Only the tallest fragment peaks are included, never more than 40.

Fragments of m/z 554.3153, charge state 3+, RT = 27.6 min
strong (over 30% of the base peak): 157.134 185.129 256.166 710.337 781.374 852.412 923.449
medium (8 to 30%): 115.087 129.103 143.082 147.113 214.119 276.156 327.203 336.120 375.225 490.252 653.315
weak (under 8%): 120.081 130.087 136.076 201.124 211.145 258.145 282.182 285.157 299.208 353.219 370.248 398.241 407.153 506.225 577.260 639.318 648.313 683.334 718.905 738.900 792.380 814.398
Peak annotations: 147.113 y1; 276.156 y2; 375.225 y3; 490.252 y4; 653.315 y5; 710.337 y6; 781.374 y7; 852.412 y8; 923.449 y9; 129.103 y1-18; 130.087 y1-17; 258.145 y2-18; 115.087 internal-AA-28; 143.082 internal-AA; 157.134 internal-AL-28; 185.129 internal-AL; 214.119 internal-AAA; 256.166 internal-ALA; 327.203 internal-ALAA; 336.120 internal-GYD; 136.076 imm Y
Best hit: (+42.01)-AALKKALAAAGYDVEK (confidence 50%) / AALK(+42.01)KALAAAGYDVEK (confidence 30%) / AALKK(+42.01)ALAAAGYDVEK (confidence 20%)
The fragments leave the site open.
Precursor neutral mass: 1659.924 Da

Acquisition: Species sampled: Homo sapiens. Fragmentation by HCD.